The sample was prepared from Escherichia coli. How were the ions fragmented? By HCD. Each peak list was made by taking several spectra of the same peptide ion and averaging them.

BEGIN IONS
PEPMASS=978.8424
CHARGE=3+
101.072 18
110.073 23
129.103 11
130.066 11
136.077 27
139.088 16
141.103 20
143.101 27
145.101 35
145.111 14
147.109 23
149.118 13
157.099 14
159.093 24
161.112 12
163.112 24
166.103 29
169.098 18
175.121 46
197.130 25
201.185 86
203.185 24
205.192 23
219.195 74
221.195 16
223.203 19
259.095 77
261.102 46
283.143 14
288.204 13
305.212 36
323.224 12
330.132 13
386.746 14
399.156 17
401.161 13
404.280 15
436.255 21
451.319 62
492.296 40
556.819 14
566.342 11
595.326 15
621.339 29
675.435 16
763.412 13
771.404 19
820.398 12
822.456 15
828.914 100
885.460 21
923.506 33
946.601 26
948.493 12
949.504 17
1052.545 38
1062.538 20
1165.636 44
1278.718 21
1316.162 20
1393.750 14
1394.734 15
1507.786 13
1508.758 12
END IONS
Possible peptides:
1) (itraq8)-MK(itraq8)DEEWNDIIETNLSSVFR [almost certain]
Calculated monoisotopic mass: 2933.5054 Da | Explained intensity: 35%
Ions assigned:
m/z 159.093: imm W
m/z 175.121: y1+
m/z 305.212: cleaved tag
m/z 436.255: b1+
m/z 492.296: b3++
m/z 556.819: b4++
m/z 595.326: y5+
m/z 621.339: b5++
m/z 771.404: b7++
m/z 820.398: b8-NH3++
m/z 822.456: y7+
m/z 828.914: b8++
m/z 885.460: b9++
m/z 923.506: y8+
m/z 1052.545: y9+
m/z 1165.636: y10+
m/z 1278.718: y11+
m/z 1393.750: y12+
m/z 1394.734: y12+ isotope
m/z 1507.786: y13+